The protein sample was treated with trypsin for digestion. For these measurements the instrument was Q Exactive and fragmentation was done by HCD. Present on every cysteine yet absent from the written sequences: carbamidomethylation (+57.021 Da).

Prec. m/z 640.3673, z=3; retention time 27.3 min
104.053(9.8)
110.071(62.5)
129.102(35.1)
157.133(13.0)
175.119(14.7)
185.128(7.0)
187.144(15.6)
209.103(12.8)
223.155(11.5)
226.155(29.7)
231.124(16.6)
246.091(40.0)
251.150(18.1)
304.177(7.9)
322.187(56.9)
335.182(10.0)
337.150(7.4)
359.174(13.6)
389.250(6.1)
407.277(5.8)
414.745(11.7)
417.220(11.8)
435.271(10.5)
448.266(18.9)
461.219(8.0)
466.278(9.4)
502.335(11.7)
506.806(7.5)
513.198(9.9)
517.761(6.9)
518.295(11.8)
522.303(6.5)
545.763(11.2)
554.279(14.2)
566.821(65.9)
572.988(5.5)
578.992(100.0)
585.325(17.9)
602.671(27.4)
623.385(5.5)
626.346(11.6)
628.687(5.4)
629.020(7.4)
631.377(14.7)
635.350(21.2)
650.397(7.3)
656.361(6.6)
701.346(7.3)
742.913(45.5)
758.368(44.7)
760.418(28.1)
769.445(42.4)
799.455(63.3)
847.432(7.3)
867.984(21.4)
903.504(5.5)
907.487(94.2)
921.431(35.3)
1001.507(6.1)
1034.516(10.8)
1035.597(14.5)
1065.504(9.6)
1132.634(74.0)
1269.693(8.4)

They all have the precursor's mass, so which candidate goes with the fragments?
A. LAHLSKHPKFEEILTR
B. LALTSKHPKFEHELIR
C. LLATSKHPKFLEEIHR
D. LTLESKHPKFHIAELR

The peptide is LAHLSKHPKFEEILTR (A).

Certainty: secure, 99%
Peak identities:
110.071,H immonium
157.133,a2
175.119,y1
185.128,b2
209.103,internal-AH
223.155,internal-HL-CO
226.155,internal-PK
251.150,internal-HL
304.177,b3-H2O
322.187,b3
389.250,y3
407.277,a4
435.271,b4
466.278,internal-HLSK
502.335,y4
506.806,b9^2
518.295,y8^2
522.303,b5
566.821,y9^2
578.992,y14^3
602.671,y15^3
626.346,y10-H2O^2
631.377,y5
635.350,y10^2
650.397,b6
742.913,y12^2
760.418,y6
769.445,b7-H2O
799.455,y13^2
867.984,y14^2
903.504,y15^2
907.487,y7
1132.634,y9
1269.693,y10